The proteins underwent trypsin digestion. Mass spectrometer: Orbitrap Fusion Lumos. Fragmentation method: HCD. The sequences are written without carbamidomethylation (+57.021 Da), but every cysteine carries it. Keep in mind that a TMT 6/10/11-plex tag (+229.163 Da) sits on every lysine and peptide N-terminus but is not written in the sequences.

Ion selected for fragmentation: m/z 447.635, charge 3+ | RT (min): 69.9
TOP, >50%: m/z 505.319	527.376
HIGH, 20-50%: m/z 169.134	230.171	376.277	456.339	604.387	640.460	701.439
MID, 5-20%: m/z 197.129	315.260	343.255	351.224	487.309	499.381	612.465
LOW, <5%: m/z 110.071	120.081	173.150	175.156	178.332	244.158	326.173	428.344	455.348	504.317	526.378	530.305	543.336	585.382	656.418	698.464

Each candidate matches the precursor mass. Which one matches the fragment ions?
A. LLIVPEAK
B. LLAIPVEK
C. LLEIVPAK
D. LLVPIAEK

Choice B, LLAIPVEK. The counts of b and y ions that match are 3 for A, 9 for B, 5 for C and 4 for D.

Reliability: firm
Marked peaks: internal PV-CO 169.13, internal PV 197.13, intact tag 230.17, y2-H2O++ 244.16, a1 315.26, internal PVE 326.17, b1 343.26, y4++ 351.22, y1 376.28, a2 428.34, b2 456.34, y2-H2O 487.31, a3 499.38, y2 505.32, b3 527.38, y3 604.39, a4 612.47, b4 640.46, y4 701.44